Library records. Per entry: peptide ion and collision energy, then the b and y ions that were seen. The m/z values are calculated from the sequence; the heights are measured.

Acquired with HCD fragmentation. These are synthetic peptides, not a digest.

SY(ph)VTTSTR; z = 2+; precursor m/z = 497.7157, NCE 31
    175.119;60 y1
    276.167;40 y2
    331.069;999 b2
    363.199;150 y3
    430.137;180 b3
    464.246;270 y4
    531.185;40 b4
    565.294;819 y5
    664.362;889 y6
    907.392;110 y7

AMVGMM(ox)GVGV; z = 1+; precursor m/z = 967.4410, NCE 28
    175.108;30 y2
    203.085;110 b2
    274.176;50 y3
    302.153;50 b3
    331.198;40 y4
    359.175;210 b4
    478.233;619 y5
    490.215;340 b5
    609.273;230 y6
    637.251;410 b6
    666.295;320 y7
    694.272;919 b7
    765.363;999 y8
    793.341;749 b8
    850.362;140 b9

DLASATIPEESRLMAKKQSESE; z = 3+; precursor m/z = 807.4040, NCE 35
    148.060;40 y1
    229.118;889 b2
    235.092;100 y2
    300.155;310 b3
    387.187;90 b4
    451.167;20 y4
    458.225;20 b5
    559.272;30 b6
    579.226;70 y5
    697.359;50 y12 2+
    707.321;180 y6
    757.880;180 b14 2+
    761.880;50 y13 2+
    826.401;20 y14 2+
    835.416;60 y7
    874.928;999 y15 2+
    906.453;60 y8
    931.470;210 y16 2+
    981.994;150 y17 2+
    1017.512;110 y18 2+
    1061.028;150 y19 2+
    1096.547;100 y20 2+
    1150.577;20 y10
    1393.710;20 y12
    1514.752;10 b14
    1748.848;20 y15

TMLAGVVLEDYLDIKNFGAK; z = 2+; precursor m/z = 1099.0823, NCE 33
    147.113;127 y1
    218.150;54 y2
    233.095;999 b2
    275.171;309 y3
    346.180;654 b3
    417.217;109 b4
    422.240;127 y4
    474.238;436 b5
    536.283;563 y5
    573.307;599 b6
    664.378;836 y6
    672.375;236 b7
    777.462;599 y7
    812.933;127 y14 2+
    892.489;418 y8
    926.496;109 y17 2+
    1005.573;363 y9
    1029.529;91 b10
    1168.636;345 y10
    1283.663;400 y11
    1412.706;527 y12
    1525.790;599 y13
    1624.858;436 y14